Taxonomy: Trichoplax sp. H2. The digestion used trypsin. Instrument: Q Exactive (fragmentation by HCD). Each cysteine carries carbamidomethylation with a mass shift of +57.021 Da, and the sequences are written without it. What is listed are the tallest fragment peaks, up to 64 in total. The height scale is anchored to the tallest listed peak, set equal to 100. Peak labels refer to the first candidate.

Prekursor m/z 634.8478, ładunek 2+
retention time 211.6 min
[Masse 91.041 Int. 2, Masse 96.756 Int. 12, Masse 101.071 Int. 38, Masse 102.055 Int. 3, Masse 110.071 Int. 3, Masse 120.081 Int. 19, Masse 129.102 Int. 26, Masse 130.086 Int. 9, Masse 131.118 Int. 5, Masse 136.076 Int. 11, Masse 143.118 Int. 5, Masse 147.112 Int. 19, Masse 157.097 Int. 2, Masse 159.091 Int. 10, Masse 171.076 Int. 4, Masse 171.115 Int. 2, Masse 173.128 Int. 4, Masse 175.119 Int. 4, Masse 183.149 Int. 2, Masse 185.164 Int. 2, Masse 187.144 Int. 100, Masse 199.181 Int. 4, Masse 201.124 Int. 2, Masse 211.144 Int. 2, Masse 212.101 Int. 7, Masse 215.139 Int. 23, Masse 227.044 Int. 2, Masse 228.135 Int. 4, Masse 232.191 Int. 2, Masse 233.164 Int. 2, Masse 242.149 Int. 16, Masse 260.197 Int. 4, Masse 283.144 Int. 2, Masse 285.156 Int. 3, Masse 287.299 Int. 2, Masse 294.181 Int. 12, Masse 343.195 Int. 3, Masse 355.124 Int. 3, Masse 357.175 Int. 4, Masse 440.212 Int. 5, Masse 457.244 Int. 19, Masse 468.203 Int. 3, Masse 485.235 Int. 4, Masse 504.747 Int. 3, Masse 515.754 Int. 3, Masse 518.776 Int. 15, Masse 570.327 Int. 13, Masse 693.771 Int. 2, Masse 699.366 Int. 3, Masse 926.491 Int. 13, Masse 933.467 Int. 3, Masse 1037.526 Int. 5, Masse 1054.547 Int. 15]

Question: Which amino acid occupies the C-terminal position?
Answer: Lysine, written K.

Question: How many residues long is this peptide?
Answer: 10 residues long.

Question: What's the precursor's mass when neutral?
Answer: 1267.681 Da, i.e. (m/z − 1.00728) × 2.

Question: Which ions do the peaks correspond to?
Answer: 147.112 = y1; 294.181 = y2; 457.244 = y3; 570.327 = y4; 926.491 = y7; 1054.547 = y8; 215.139 = b2; 343.195 = b3; 699.366 = b6; 129.102 = y1-18; 130.086 = y1-17; 440.212 = y3-17; 1037.526 = y8-17; 518.776 = y8-18^2; 187.144 = a2; 228.135 = internal-NI; 242.149 = internal-LQ; 357.175 = internal-ENI; 485.235 = internal-LQEN; 101.071 = imm. Q; 102.055 = imm. E; 120.081 = imm. F; 136.076 = imm. Y

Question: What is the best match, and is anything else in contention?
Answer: TLQENIIYFK
Confidence in the match: 0.99
Alternative assignments: none in contention

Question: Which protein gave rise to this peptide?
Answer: Aminotransferase class I/classII large domain-containing protein (TRIADDRAFT_58555, B3S310, Trichoplax adhaerens), residues 106 to 115.

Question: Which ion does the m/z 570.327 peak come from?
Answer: At m/z 570.327: y4, corresponding to the last 4 residues (IYFK), charge 1+.